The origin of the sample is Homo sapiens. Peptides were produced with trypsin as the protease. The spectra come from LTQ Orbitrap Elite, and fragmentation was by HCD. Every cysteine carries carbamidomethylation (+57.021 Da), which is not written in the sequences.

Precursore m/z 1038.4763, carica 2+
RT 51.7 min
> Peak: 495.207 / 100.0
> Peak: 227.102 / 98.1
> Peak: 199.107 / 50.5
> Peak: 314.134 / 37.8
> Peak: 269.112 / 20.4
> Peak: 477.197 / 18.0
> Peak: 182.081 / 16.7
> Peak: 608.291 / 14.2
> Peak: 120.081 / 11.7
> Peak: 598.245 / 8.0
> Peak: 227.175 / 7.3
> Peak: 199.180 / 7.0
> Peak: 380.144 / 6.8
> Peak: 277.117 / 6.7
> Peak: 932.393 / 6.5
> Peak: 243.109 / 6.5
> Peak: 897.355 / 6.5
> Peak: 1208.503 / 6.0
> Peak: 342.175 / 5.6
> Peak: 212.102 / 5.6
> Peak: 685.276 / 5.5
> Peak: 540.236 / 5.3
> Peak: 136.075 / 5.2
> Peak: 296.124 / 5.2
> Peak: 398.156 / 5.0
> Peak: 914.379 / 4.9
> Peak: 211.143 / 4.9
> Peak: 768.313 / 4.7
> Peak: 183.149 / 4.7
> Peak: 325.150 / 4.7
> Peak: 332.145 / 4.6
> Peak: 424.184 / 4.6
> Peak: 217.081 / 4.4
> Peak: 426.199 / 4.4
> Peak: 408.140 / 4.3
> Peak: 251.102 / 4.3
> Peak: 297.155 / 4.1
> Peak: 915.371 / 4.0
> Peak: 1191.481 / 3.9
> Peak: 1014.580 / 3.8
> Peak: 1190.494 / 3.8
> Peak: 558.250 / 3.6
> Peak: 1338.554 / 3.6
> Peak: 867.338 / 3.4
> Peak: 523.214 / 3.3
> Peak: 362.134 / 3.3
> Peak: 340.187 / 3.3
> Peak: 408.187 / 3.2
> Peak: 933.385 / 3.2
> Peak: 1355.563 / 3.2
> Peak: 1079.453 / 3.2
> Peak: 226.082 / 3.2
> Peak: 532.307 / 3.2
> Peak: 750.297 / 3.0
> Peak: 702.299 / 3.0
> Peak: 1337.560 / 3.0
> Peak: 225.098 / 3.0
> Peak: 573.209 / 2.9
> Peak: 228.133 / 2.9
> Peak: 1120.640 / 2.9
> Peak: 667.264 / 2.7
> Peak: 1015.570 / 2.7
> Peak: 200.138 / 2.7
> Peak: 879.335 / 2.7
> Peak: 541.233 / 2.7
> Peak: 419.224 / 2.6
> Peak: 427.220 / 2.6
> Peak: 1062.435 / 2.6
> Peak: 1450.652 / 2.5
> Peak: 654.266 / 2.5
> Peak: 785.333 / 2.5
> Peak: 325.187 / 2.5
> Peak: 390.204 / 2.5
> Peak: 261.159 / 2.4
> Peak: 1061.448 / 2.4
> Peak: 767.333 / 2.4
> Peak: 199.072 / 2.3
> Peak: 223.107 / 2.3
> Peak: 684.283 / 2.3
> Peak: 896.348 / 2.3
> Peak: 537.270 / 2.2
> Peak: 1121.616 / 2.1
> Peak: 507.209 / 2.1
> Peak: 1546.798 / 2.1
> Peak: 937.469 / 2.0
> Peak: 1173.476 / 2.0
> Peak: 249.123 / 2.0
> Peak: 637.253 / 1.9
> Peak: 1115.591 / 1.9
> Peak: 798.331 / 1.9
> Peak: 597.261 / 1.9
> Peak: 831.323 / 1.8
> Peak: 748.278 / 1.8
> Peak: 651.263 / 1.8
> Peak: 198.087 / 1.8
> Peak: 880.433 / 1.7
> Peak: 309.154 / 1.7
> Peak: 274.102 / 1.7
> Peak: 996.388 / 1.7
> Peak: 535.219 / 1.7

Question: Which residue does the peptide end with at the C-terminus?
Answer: Tyrosine [Y].

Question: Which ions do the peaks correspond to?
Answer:
y1	182.08
y2	269.11
y3	398.16
y4	495.21
y5	608.29
b2	243.11
b3	342.18
b5	558.25
b7	702.30
b9	932.39
b10	1079.45
b11	1208.50
b12	1355.56
y2-H2O	251.10
y3-H2O	380.14
y4-H2O	477.20
b2-H2O	225.10
b2-NH3	226.08
b3-NH3	325.15
b4-NH3	426.20
b5-H2O	540.24
b6-H2O	597.26
b6-NH3	598.25
b7-NH3	685.28
b8-H2O	785.33
b9-H2O	914.38
b9-NH3	915.37
b10-H2O	1061.45
b10-NH3	1062.44
b11-H2O	1190.49
b11-NH3	1191.48
b12-H2O	1337.56
b12-NH3	1338.55
b13-H2O	1450.65
internal IP-CO	183.15
internal TD-H2O	199.07
internal PE-CO	199.11
internal II-CO	199.18
internal IP	211.14
internal TD	217.08
internal PE	227.10
internal II	227.18
internal EF-CO	249.12
internal FI	261.16
internal TDG	274.10
internal EF	277.12
internal PES-H2O	296.12
internal PES	314.13
internal IPE	340.19
internal EFI	390.20
internal FEF	424.18
internal IPES	427.22
internal TEFE	507.21
internal FEFI	537.27
immonium F	120.08
immonium Y	136.08

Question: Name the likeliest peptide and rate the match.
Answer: QNVTDGSTEFEFIIPESY
Match confidence: almost certain, 99%